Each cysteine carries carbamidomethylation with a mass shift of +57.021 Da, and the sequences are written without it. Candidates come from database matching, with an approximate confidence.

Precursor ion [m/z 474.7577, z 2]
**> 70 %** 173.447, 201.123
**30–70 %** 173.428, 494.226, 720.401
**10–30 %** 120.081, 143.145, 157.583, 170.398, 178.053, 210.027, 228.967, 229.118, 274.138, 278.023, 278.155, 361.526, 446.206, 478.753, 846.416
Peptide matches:
* DLLISEMK, 0.90
Modifications: none | Intensity explained: 34% | Cleavages seen: 3 of 7 | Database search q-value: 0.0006 | Protein: SANT and BTB domain regulator of class switch recombination (Sanbr, Q68FF0) | Location: 167-174 | Species: Mus musculus
Assigned peaks: 201.12 (a_2), 229.12 (b_2), 278.16 (y_2), 494.23 (y_4), 720.40 (y_6)

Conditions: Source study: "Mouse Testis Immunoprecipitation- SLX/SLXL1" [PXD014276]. This sample is of Mus musculus origin. Conditions of this sample: material: testis lysate; treatment: SLX/SLXL1 antibody immunoprecipitation. Enzyme used for proteolysis: trypsin. Ions fragmented via HCD.